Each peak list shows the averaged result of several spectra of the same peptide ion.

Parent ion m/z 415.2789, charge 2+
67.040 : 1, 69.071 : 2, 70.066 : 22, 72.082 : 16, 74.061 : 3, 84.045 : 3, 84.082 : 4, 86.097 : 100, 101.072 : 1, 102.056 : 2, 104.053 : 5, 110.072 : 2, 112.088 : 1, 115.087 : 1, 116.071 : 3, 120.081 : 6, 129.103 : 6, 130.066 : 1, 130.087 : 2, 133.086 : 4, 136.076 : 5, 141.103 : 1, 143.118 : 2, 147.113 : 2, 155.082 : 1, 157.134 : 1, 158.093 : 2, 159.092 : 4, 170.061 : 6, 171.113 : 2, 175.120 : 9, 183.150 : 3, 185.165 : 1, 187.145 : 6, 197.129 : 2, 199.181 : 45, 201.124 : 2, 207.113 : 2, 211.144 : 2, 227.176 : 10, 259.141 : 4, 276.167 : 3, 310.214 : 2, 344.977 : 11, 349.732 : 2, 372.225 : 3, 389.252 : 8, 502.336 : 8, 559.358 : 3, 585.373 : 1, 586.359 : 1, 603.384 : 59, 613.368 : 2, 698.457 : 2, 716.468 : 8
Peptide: IITLLTR (likely, 80%) / ILTLITR (unlikely, 15%)
Peak assignments for the leading candidate: y1 = 175.120; y2 = 276.167; y3 = 389.252; y4 = 502.336; y5 = 603.384; y6 = 716.468; b2 = 227.176; y1-NH3 = 158.093; y2-NH3 = 259.141; y3-NH3 = 372.225; y5-H2O = 585.373; y5-NH3 = 586.359; y6-H2O = 698.457; y6-H2O(2+) = 349.732; b3-H2O = 310.214; a2 = 199.181; Imm-T = 74.061; Imm-L/I = 86.097; Imm-R-NH3 = 112.088

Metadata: The sample derives from Escherichia coli. Which fragmentation method? HCD.